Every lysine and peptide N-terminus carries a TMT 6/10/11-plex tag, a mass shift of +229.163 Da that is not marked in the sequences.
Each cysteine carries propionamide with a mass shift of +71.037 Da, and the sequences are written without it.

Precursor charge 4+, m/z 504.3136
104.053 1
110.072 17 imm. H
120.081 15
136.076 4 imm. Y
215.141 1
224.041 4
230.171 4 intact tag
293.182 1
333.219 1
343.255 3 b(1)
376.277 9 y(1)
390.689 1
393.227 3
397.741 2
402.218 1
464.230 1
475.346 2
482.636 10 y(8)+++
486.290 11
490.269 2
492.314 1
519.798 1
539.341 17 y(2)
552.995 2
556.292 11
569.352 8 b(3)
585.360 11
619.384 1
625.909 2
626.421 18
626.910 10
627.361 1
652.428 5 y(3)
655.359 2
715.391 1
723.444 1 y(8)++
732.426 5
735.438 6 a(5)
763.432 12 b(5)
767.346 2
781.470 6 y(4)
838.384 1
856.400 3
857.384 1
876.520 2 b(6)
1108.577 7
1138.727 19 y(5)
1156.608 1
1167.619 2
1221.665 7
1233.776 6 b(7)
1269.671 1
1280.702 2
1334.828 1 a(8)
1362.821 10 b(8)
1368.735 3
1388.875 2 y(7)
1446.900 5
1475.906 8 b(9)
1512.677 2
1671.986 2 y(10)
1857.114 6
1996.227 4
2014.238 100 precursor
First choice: LPEGHLKELYK
Probability: 99%
Modified residues: only the fixed ones | Mass error: +1.1 ppm | Share of listed intensity explained: 61% | Cleavages seen: 9 of 10 | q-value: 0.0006 | Source protein: Heat shock 70 kDa protein 12A (Hspa12a, Q8K0U4) | Order taken from the database: P2-E3

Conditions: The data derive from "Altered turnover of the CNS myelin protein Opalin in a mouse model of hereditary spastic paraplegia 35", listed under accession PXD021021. Sample: Mus musculus. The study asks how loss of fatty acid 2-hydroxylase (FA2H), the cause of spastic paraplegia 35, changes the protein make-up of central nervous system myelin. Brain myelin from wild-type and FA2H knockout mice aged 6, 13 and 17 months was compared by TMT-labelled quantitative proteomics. The peptides result from digestion with trypsin. Mass spectrometer: LTQ Orbitrap Velos. Charge deconvolution was applied to those fragments whose charge was readable.